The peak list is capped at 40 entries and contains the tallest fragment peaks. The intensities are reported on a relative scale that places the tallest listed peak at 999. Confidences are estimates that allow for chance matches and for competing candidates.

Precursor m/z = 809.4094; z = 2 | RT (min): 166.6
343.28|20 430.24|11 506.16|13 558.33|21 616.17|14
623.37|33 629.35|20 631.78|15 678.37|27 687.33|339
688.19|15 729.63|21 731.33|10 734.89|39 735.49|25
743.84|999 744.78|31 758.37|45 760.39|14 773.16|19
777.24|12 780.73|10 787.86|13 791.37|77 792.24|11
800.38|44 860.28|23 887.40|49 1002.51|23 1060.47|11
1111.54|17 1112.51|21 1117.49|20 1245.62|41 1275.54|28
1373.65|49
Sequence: (tmt)-ISQAEEDDQQLL [0.90]
Elemental formula: C65[13C]4H113N16[15N]O27
Calculated monoisotopic mass: 1616.8096 Da
Precursor mass error: -3.3 ppm
Share of listed intensity explained: 18%
Protein match: Histidine triad nucleotide binding protein 2 (Hint2, D4AB01)
Protein positions: 126-137
Termini: one end was not made by the enzyme
Fragment ions:
343.28,b1
430.24,b2
558.33,b3
629.35,b4
758.37,b5
800.38,precursor-H2O++
860.28,y7
887.40,b6
1002.51,b7
1117.49,b8
1245.62,b9
1275.54,y11
1373.65,b10

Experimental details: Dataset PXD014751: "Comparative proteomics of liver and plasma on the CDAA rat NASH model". Biological source: Rattus norvegicus. Sample details: strain: Han Wistar (RjHan:WI); time: 12 weeks on diet; diet: CDAA and CSAA animals mixed in one TMT plex. Peptides were produced with trypsin as the protease. Instrument = Orbitrap Fusion Lumos; fragmentation = CID. MS2 resolution: low (0.5 m/z tolerance).